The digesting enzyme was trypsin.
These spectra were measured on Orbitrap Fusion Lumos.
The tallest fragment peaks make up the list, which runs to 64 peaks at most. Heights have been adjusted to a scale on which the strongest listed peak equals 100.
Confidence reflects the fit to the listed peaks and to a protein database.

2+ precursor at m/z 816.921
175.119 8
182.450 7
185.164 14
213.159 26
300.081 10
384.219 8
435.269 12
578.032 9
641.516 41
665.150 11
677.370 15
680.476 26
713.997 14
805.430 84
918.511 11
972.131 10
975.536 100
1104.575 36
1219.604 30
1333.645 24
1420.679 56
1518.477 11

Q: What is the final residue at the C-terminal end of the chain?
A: It is arginine (R).

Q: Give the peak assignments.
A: 175.12 y1 +R | 435.27 y3 +FI | 677.37 y5 +NQ | 805.43 y6 +Q | 918.51 y7 +I | 975.54 y8 +G | 1104.58 y9 +E | 1219.60 y10 +D | 1333.65 y11 +N | 1420.68 y12 +S | 213.16 b2 +VL | 185.16 a2

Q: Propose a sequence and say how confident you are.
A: VLSNDEGIQNQFIR
P(correct): 0.99

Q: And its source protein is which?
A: Uncharacterized protein (SS50377_27325, A0A9P8LMV2), residues 253 to 266; it is shared, with other genes numbering 2.

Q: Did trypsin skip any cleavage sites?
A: No site was missed.

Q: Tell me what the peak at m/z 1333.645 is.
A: The ion at m/z 1333.645 is y11, corresponding to the last 11 residues (NDEGIQNQFIR), charge 1+.

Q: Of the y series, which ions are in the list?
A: y1, y3, y5, y6, y7, y8, y9, y10, y11 and y12.